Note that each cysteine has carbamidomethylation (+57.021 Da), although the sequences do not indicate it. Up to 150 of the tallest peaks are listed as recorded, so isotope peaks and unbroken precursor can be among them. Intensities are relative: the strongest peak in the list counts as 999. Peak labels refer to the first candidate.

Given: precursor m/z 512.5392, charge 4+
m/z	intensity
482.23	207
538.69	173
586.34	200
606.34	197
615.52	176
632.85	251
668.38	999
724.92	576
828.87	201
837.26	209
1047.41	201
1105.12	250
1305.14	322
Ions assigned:
632.85  y10++
668.38  y11++
724.92  y12++
482.23  b5-H2O
Matches:
1. QATAQVLASQKQLQNKYK (0.60)
Precursor neutral mass: 2046.128 Da

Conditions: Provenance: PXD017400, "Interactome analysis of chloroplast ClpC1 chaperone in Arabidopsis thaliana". The sample was taken from Arabidopsis thaliana. Conditions of this sample: material: rosette leaf, StrepTactin affinity eluate. Digestion of the proteins employed trypsin. Measurements were performed with Q Exactive as the instrument.